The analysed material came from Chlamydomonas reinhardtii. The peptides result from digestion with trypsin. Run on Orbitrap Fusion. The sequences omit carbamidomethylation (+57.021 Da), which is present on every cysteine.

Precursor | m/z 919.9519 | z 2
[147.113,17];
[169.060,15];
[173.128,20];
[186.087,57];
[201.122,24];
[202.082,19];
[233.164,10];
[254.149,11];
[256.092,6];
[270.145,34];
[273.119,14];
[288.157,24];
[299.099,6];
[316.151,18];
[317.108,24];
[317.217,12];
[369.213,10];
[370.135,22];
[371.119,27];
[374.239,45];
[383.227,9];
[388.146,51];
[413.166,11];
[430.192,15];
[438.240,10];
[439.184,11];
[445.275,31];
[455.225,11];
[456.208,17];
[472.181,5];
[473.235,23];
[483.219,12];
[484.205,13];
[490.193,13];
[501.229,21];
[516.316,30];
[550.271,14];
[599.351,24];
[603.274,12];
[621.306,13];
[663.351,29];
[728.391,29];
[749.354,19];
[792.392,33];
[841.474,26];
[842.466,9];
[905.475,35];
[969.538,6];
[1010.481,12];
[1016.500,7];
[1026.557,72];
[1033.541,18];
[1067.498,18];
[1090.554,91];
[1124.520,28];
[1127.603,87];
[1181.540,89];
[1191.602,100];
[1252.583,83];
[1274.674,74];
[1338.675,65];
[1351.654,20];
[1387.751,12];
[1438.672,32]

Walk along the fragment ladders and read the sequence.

The neutral mass is 1837.889 Da for the 2+ precursor at m/z 919.9519.

y series, C-terminal residue first, counted from water plus a proton (19.018):
y1 147.113: +128.095 = K
y3 317.217: +170.104 = a gap that may be A + V, or G + L/I (this step gives no order)
y4 374.239: +57.022 = G
y5 445.275: +71.036 = A
y6 516.316: +71.041 = A
y7 663.351: +147.035 = M(+15.99)
y8 792.392: +129.041 = E
y9 905.475: +113.083 = L/I
y10 1033.541: +128.066 = Q
y11 1090.554: +57.013 = G
y12 1191.602: +101.048 = T
y13 1338.675: +147.073 = F
How far from the last y ion to MH+? 500.22 = an unread stretch

b ladder (N-terminus first), start = proton (1.007):
b2 186.087: +185.080 = a gap that may be A + N, or G + Q (this step gives no order)
b3 273.119: +87.032 = S
b4 388.146: +115.027 = D
b5 501.229: +113.083 = L/I

The steps fix [185.080]SDLFTGQLEM[Oxidation]AAG[170.104]K, where a mass stands for residues that they leave open. Each L may be isoleucine.

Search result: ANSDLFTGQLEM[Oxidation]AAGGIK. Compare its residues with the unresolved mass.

Gap 185.080 -> AN (185.080)
Gap 170.104 -> GI (170.106)
Whole peptide: calculated 1837.888 Da, measured 1837.889.

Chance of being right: 0.99
Annotated peaks:
147.113 y1
317.217 y3
374.239 y4
445.275 y5
516.316 y6
663.351 y7
792.392 y8
905.475 y9
1033.541 y10
1090.554 y11
1191.602 y12
1338.675 y13
186.087 b2
273.119 b3
388.146 b4
501.229 b5
599.351 y7-CH4SO
728.391 y8-CH4SO
841.474 y9-CH4SO
969.538 y10-CH4SO
1016.500 y10-NH3
1026.557 y11-CH4SO
1127.603 y12-CH4SO
1274.674 y13-CH4SO
1387.751 y14-CH4SO
169.060 b2-NH3
256.092 b3-NH3
370.135 b4-H2O
371.119 b4-NH3
483.219 b5-H2O
484.205 b5-NH3
473.235 a5
202.082 internal NS
299.099 internal NSD-H2O
316.151 internal SDL
317.108 internal NSD
430.192 internal NSDL